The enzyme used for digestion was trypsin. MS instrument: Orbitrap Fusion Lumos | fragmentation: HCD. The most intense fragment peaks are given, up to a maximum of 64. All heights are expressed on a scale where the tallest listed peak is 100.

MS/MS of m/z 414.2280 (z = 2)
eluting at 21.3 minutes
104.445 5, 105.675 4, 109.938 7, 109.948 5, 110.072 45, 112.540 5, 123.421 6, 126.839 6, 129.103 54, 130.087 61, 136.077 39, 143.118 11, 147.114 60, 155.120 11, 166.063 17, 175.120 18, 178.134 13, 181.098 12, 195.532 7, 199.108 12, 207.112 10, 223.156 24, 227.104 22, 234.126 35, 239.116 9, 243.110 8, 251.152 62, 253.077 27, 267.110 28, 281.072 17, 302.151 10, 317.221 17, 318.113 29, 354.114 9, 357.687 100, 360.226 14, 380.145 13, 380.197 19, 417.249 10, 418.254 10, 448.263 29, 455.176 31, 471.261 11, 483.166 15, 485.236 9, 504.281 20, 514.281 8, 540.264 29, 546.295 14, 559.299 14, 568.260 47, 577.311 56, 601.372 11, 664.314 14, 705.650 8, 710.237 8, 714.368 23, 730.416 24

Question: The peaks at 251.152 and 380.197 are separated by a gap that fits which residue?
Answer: The spacing comes out at 129.045. That corresponds to glutamate (E), residue mass 129.043.

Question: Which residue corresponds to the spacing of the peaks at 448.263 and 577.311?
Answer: The spacing of 129.048 matches glutamate (E), whose residue mass is 129.043.

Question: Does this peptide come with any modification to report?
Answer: Nope.

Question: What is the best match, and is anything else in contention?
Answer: LHEMGIK
Confidence: 99%
Other contenders: none in contention

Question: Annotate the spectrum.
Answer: 147.114 = y1+, 317.221 = y3+, 448.263 = y4+, 577.311 = y5+, 714.368 = y6+, 357.687 = y6++, 251.152 = b2+, 380.197 = b3+, 568.260 = b5+, 129.103 = y1-H2O+, 130.087 = y1-NH3+, 559.299 = y5-H2O+, 223.156 = a2+, 540.264 = a5+, 239.116 = HE-CO internal, 267.110 = HE internal, 318.113 = EMG internal, 455.176 = HEMG internal, 110.072 = immonium H